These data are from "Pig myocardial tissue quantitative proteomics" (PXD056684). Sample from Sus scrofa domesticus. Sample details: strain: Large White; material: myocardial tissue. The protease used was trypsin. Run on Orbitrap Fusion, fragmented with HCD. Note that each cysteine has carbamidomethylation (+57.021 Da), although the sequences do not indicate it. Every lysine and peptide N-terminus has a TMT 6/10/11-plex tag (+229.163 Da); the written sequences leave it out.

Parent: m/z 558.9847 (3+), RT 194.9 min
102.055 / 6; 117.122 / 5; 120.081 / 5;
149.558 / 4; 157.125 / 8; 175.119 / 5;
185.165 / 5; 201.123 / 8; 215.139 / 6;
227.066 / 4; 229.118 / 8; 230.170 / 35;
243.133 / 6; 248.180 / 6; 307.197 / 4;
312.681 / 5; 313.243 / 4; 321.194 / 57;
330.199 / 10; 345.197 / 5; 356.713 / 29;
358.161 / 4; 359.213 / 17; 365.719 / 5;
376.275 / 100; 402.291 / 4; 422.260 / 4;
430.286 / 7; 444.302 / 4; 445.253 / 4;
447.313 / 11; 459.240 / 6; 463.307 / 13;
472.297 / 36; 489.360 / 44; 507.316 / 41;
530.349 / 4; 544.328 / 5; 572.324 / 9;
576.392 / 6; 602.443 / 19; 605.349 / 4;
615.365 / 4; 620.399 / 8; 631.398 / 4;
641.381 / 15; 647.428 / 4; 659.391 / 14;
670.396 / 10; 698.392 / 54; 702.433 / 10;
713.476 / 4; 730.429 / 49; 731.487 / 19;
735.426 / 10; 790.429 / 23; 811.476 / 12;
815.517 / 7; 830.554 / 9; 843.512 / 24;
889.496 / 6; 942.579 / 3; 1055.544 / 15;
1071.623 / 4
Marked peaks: imm E at 102.055 | intact tag at 230.170 | LED internal at 358.161 | b1 at 359.213 | y1 at 376.275 | a2 at 444.302 | b2 at 472.297 | y2 at 507.316 | y3 at 620.399 | a4 at 670.396 | b4 at 698.392 | y4 at 735.426 | b5 at 811.476 | b7 at 1055.544
Top hit: ELPELEDLMK
Match confidence: 99%
PTMs: only the fixed ones
Molecular formula: C69[13C]8H129N13[15N]2O23S
Backbone bonds with an ion: 8 of 9
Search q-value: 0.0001